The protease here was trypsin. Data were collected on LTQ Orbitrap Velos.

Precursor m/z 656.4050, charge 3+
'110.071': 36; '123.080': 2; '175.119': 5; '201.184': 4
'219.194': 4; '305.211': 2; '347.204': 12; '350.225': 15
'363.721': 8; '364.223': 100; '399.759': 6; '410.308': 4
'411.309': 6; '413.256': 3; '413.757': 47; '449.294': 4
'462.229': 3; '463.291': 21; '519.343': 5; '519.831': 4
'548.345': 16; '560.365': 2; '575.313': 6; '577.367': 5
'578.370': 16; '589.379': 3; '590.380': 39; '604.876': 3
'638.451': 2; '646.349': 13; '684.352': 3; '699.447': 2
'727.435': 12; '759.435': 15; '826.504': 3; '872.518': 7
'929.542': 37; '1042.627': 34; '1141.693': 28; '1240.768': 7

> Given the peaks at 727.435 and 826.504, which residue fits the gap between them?
A residue mass of 99.068, that of valine (V), matches the observed gap of 99.069.

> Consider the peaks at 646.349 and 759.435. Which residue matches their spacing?
Taking the difference yields 113.086, in agreement with leucine or isoleucine (L/I), residue mass 113.084.

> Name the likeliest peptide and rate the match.
(itraq8)-TLAHVVLGLLALDATR (0.99)

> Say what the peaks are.
mz,ion
110.071,imm(H)
175.119,y1
305.211,tag ion
347.204,y3
364.223,b4^2+
413.757,b5^2+
462.229,y4
463.291,b6^2+
519.343,b2
519.831,b7^2+
548.345,b8^2+
575.313,y5
590.380,b3
646.349,y6
699.447,a4
727.435,b4
759.435,y7
826.504,b5
872.518,y8
929.542,y9
1042.627,y10
1141.693,y11
1240.768,y12

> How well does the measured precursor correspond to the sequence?
m/z (calc) = 656.4033; error = +2.5 ppm.